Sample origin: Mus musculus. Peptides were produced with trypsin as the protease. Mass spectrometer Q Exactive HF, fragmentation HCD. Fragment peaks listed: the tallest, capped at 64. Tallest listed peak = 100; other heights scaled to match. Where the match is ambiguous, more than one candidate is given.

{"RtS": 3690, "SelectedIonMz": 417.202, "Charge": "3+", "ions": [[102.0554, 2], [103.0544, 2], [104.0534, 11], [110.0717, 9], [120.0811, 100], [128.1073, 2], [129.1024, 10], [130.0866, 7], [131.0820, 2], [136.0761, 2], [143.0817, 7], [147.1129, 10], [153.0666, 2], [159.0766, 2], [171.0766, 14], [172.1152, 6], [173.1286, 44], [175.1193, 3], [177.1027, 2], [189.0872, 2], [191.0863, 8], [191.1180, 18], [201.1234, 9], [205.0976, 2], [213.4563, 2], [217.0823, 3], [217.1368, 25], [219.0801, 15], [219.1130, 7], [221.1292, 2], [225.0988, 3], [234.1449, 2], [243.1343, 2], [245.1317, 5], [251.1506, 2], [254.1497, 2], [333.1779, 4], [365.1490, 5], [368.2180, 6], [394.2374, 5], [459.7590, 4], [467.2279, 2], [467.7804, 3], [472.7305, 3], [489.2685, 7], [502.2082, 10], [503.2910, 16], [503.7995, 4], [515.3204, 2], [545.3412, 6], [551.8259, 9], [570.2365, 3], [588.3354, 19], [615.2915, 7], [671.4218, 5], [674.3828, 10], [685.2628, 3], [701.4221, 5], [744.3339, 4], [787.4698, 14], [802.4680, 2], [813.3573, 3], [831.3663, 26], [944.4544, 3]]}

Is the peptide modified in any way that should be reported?
No, nothing to report.

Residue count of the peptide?
The peptide is 11 residues long.

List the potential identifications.
FASLSELHCDK
P(correct): 0.99

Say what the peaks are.
immonium E	102.06
immonium H	110.07
immonium F	120.08
y1-H2O	129.10
y1-NH3	130.09
y1	147.11
a2	191.12
b2	219.11
y3	365.15
internal SELH	467.23
y8(2+)	472.73
y4	502.21
y5	615.29
y6	744.33
y7-H2O	813.36
y7	831.37
y8	944.45

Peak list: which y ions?
y1, y3, y4, y5, y6, y7 and y8.